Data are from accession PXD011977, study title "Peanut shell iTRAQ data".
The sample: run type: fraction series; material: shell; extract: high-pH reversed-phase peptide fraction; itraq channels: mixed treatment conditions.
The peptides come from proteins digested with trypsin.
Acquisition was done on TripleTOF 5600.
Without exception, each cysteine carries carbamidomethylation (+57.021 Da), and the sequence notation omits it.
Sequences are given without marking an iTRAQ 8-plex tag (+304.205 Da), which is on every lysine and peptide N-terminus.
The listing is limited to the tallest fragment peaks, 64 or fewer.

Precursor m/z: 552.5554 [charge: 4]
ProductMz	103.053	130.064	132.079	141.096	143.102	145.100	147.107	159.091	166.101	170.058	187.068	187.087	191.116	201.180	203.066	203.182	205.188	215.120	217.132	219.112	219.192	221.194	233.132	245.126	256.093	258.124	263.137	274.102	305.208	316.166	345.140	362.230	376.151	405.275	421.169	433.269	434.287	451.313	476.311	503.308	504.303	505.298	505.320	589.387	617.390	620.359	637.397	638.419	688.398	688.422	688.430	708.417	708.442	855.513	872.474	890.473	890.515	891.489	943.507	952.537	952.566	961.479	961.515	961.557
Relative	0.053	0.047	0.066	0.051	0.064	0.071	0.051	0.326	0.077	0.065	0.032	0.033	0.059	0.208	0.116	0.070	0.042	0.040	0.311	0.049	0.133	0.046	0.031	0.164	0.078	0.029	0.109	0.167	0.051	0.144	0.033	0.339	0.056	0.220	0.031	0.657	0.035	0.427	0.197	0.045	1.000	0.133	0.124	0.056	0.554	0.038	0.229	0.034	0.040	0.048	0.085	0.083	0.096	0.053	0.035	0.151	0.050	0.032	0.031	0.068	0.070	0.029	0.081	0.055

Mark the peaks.
159.091 = imm W, 191.116 = int AF-CO, 203.066 = int SD, 217.132 = int FP-CO, 219.112 = int AF, 245.126 = int FP, 256.093 = int ASD-H2O, 258.124 = int AW, 274.102 = int ASD, 316.166 = int PFA, 345.140 = int ASDA, 362.230 = b1, 405.275 = a2, 421.169 = int SDAF, 433.269 = b2, 434.287 = y1-NH3, 451.313 = y1, 476.311 = a3, 504.303 = b3, 617.390 = b4, 620.359 = y2-NH3, 637.397 = y2, 688.430 = b5, 708.442 = y3, 855.513 = y4, 872.474 = b7-H2O, 890.473 = b7, 943.507 = b8-H2O, 952.566 = y5, 961.515 = b8

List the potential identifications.
  GAALASDAFFPFAWK | 99%

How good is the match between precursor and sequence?
Since the calculated m/z is 552.5582, the error works out to -5.0 ppm.

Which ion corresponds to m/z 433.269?
The identity of the m/z 433.269 peak is b2: the first 2 residues (GA), charge 1+.